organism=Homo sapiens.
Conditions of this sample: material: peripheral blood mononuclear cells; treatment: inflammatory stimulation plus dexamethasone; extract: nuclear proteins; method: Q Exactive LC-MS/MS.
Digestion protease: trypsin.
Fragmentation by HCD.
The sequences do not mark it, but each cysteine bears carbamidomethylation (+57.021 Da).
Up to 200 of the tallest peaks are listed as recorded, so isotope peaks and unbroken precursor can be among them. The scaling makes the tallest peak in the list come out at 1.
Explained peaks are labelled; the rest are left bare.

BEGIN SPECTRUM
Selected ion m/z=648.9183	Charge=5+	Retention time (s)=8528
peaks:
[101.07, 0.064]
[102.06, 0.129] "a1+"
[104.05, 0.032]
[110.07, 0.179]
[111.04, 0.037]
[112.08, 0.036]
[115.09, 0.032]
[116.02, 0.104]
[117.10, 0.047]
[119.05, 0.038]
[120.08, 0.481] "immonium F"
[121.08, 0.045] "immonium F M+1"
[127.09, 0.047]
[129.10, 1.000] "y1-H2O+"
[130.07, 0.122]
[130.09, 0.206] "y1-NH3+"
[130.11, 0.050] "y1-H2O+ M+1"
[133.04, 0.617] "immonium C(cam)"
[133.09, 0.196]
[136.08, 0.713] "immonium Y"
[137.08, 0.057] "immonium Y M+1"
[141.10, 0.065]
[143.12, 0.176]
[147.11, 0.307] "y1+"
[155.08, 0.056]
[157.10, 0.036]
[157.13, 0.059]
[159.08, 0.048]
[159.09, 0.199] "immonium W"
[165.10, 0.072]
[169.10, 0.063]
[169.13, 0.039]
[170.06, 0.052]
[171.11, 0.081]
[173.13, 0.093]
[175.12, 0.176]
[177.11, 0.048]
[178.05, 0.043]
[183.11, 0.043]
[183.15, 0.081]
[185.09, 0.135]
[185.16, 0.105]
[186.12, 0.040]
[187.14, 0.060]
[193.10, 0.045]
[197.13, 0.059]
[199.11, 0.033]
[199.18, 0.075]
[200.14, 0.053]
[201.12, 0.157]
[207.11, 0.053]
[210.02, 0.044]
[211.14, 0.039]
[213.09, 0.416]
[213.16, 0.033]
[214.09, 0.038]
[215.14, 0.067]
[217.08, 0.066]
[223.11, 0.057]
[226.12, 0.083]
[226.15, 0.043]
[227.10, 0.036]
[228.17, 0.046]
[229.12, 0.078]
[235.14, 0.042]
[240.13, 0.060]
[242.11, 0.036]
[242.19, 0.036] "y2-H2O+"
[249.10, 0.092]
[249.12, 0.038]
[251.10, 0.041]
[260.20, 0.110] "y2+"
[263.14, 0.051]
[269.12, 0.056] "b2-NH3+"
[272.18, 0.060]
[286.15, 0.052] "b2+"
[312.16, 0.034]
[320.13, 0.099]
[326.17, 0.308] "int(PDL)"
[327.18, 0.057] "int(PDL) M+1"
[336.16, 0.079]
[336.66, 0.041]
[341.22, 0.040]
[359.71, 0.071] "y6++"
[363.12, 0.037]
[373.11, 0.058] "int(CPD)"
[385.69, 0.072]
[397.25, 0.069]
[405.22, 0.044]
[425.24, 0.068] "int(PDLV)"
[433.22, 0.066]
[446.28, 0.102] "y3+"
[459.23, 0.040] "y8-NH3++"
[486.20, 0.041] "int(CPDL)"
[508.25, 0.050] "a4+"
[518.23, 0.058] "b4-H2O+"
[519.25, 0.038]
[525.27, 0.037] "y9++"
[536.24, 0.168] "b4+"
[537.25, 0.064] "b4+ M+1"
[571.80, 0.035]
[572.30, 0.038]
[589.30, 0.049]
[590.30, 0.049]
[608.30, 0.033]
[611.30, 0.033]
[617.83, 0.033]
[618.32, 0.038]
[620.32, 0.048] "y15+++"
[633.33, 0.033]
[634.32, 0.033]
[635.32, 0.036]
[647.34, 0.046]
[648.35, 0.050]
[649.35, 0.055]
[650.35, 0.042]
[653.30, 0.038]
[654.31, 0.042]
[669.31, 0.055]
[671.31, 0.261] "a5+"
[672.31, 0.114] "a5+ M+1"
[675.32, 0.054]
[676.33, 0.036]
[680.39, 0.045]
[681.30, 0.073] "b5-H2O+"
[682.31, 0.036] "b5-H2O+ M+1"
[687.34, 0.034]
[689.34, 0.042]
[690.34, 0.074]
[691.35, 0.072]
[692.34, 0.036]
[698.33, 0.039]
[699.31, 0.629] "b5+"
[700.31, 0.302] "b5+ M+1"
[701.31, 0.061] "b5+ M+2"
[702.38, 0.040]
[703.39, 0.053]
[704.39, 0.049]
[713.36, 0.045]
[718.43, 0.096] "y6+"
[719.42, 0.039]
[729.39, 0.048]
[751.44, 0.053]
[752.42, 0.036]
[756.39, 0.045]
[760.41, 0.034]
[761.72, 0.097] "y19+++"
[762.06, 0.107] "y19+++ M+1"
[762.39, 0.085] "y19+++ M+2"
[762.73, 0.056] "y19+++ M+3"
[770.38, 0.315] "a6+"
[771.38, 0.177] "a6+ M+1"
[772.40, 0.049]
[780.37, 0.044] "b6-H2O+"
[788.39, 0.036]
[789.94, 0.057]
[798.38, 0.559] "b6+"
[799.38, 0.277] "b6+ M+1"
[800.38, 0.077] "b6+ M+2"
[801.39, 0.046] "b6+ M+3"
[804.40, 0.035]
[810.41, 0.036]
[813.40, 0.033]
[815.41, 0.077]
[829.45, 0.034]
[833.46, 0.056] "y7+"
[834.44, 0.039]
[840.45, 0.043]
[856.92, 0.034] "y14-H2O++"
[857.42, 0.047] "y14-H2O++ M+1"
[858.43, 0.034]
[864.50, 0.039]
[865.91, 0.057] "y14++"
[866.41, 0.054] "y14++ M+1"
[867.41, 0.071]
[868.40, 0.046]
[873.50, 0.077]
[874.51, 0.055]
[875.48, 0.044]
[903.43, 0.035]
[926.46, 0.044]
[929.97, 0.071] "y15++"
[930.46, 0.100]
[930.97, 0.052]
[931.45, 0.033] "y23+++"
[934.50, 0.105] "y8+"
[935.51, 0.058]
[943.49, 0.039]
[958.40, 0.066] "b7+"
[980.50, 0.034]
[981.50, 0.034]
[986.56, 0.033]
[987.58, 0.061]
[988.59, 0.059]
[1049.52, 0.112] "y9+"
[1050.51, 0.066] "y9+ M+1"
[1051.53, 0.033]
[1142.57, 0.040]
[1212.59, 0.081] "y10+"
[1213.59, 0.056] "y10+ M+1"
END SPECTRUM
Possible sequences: {"ERYSYVCPDLVKEFNKYDTDGSKWIK": 0.99}
Molecular formula: C147H218N36O45S
Theoretical neutral mass: 3239.5598 Da
Error: -1.4 ppm
Organism: Homo sapiens
Precursor neutral mass: 3239.555 Da
Order not fixed by the main ion series: E1-R2, P8-V11, E13-K16, G21-K23